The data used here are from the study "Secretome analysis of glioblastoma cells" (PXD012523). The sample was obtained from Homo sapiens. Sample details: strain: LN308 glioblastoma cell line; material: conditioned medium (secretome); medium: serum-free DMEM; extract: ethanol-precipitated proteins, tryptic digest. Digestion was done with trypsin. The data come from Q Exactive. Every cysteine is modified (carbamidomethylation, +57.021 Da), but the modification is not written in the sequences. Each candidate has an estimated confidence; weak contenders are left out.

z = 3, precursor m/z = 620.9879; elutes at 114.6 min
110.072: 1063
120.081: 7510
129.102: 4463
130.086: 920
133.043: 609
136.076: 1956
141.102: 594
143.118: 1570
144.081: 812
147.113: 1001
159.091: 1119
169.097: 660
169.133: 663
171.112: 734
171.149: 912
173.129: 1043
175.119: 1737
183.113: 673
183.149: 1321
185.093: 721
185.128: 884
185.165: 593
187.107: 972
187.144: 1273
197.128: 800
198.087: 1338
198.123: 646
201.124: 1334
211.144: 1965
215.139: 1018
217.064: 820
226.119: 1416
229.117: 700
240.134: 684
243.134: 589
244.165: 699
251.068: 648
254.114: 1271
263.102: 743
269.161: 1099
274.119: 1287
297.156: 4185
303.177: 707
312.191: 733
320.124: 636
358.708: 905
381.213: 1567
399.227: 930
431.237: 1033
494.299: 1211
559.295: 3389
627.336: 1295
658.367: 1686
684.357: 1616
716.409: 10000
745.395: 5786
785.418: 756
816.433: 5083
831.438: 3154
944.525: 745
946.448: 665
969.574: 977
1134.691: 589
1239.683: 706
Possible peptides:
1) [Delta:H(2)C(2)]-IATSLDGFDVASVQQQR (probable, 85%)
2) another sequence or form (outside chance, 15%)
Modified residues: an acetaldehyde adduct on the N-terminus; Calculated monoisotopic mass: 1859.9377 Da; Share of listed intensity explained: 48%; Taxon: Homo sapiens; Measured neutral mass: 1859.942 Da
Fragment annotation:
120.081  imm(F)
143.118  VA-CO internal
169.097  SV-H2O internal
171.112  VA internal
173.129  SL-CO internal
175.119  y1
183.113  SL-H2O internal
183.149  a2
187.107  SV internal
201.124  SL internal
211.144  b2
229.117  LD internal
263.102  FD internal
303.177  y2
312.191  b3
320.124  DGF internal
381.213  b4-H2O
399.227  b4
431.237  y3
494.299  b5-H2O
559.295  y4
627.336  b6
658.367  y5
684.357  b7
745.395  y6
816.433  y7
946.448  b9